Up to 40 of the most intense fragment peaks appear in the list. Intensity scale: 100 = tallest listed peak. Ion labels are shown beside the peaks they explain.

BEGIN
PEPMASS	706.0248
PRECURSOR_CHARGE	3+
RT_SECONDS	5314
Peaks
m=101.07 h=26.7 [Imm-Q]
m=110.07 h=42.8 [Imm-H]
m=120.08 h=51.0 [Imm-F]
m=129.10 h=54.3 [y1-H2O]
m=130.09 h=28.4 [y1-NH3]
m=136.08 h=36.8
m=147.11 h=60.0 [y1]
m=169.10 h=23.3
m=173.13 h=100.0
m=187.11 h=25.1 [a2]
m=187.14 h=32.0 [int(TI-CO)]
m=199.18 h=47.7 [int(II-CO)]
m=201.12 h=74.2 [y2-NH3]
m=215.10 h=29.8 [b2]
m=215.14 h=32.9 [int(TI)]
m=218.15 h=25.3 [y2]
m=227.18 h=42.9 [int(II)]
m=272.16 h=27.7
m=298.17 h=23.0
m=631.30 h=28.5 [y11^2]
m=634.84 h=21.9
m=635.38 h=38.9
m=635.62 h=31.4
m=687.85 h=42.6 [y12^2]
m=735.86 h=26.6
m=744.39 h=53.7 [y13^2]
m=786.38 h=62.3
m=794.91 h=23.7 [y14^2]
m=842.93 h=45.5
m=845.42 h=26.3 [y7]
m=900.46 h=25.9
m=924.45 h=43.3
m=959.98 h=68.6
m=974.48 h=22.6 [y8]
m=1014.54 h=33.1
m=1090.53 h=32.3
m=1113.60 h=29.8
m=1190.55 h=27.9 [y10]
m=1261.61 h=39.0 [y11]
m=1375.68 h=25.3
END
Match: VDGQQTIIACIESHQFQAK
Match probability: 99%
PTMs: none; Precursor mass error: +5.0 ppm; Explained intensity: 55%; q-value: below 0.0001; Taxon: Mus musculus; Order not fixed by the main ion series: V1-D2, G3-Q5, C10-I11, S13-Q17

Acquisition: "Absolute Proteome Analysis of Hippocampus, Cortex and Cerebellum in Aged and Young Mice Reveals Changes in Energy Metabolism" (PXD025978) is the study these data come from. Source organism: Mus musculus. Sample details: strain: C57BL/10J; extract: SDS lysate, MED FASP LysC and trypsin digest. Proteolysis was carried out with trypsin. Fragmentation by HCD; spectra measured on Q Exactive HF.